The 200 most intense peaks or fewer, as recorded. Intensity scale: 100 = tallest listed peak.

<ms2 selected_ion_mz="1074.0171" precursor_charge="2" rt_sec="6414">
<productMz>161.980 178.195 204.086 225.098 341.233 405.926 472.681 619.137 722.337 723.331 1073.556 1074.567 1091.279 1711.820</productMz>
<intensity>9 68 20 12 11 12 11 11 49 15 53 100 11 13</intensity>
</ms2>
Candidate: HSTVLDIGEC(+57.02)LTVPDEFSK - 60%
Fragment assignments:
- 225.10: b2+
- 722.34: y6+

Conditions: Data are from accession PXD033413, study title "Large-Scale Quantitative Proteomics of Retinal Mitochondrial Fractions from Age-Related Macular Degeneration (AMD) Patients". The sample was taken from Homo sapiens. Conditions of this sample: material: retinal pigment epithelium, organelle-enriched fraction; clinical group: early AMD (Minnesota Grading System stage 2). Protein digestion was performed with trypsin. The mass spectrometer used for acquisition was Orbitrap Fusion Lumos.